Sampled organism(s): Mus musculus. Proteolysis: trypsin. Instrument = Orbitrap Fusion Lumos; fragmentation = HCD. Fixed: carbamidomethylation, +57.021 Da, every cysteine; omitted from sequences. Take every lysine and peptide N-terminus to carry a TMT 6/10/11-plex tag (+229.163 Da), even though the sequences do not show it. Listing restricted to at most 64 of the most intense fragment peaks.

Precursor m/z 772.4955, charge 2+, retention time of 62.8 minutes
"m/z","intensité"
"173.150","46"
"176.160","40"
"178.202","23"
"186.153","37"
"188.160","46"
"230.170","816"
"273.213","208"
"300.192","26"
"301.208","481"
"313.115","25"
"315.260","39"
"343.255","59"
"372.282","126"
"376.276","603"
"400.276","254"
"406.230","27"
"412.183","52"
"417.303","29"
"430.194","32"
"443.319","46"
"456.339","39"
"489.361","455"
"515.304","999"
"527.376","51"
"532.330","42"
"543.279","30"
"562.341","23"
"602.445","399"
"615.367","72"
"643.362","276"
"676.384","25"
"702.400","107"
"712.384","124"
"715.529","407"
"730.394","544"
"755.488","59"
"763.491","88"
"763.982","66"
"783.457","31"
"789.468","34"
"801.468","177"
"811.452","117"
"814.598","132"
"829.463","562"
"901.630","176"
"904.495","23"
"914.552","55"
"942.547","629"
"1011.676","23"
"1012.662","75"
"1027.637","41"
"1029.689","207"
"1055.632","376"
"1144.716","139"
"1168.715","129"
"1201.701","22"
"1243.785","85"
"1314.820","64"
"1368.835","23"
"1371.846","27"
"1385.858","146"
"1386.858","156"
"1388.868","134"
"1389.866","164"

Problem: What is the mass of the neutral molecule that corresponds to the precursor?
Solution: 1542.976 Da, where the mass equals 2 times (m/z − 1.00728).

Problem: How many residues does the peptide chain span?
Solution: A total of 10 residues.

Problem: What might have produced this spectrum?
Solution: AVDQSVLLLK (prob. 0.99)

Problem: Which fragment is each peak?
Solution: 230.170 (cleaved tag), 273.213 (a1), 300.192 (int. SVL), 301.208 (b1), 372.282 (a2), 376.276 (y1), 400.276 (b2), 430.194 (int. VDQS), 489.361 (y2), 515.304 (b3), 602.445 (y3), 615.367 (a4), 643.362 (b4), 702.400 (a5), 712.384 (b5-H2O), 715.529 (y4), 730.394 (b5), 763.491 (p-H2O 2+), 763.982 (p-NH3 2+), 801.468 (a6), 811.452 (b6-H2O), 814.598 (y5), 829.463 (b6), 901.630 (y6), 914.552 (a7), 942.547 (b7), 1011.676 (y7-H2O), 1012.662 (y7-NH3), 1027.637 (a8), 1029.689 (y7), 1055.632 (b8), 1144.716 (y8), 1168.715 (b9), 1243.785 (y9)

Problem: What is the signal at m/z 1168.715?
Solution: The identity of the m/z 1168.715 peak is b9: the first 9 residues (AVDQSVLLL), charge 1+.

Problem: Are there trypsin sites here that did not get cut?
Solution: No, none.

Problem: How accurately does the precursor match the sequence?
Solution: The calculated m/z comes out at 772.4948, for an error of +0.9 ppm.

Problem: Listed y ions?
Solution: y1, y2, y3, y4, y5, y6, y7, y8 and y9.